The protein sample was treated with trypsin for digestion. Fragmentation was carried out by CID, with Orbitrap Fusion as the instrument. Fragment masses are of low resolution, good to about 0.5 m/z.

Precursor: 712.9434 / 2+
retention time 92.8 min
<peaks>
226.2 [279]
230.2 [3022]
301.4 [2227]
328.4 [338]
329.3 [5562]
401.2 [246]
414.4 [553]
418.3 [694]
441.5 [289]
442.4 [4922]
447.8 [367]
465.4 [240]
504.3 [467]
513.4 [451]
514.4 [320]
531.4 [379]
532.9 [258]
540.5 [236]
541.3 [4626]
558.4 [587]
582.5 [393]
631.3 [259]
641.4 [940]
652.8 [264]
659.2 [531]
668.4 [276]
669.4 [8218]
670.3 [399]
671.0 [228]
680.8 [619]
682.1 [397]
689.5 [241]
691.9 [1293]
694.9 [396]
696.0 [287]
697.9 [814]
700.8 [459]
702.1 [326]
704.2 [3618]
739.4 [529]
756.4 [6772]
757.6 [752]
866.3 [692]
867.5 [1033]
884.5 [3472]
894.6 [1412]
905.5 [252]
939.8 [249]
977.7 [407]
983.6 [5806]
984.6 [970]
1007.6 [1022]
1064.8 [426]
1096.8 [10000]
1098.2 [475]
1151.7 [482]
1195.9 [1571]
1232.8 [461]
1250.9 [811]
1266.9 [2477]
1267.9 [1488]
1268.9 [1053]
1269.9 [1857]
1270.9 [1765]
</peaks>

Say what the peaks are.
301.4 -> a1, 329.3 -> b1, 401.2 -> y4-NH3, 414.4 -> a2, 418.3 -> y4, 442.4 -> b2, 531.4 -> y5, 541.3 -> b3, 641.4 -> y6-H2O or a4, 669.4 -> b4, 670.3 -> b4 M+1, 704.2 -> parent-H2O++, 739.4 -> y7-NH3, 756.4 -> y7, 757.6 -> y7 M+1, 867.5 -> y8-NH3, 884.5 -> y8, 894.6 -> b6, 983.6 -> y9, 984.6 -> y9 M+1, 1007.6 -> b7, 1064.8 -> b8, 1096.8 -> y10, 1151.7 -> b9, 1232.8 -> b10-H2O, 1250.9 -> b10

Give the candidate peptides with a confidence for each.
(tmt)-VIVQPQLGSVR
Posterior probability: 0.99

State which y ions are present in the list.
y4, y5, y7, y8, y9 and y10.

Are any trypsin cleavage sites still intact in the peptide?
No missed sites.

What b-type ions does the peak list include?
b1, b2, b3, b4, b6, b7, b8, b9 and b10.

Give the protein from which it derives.
EF-hand domain-containing protein (PAPYR_755, A0ABQ8UZD1), residues 129 to 139.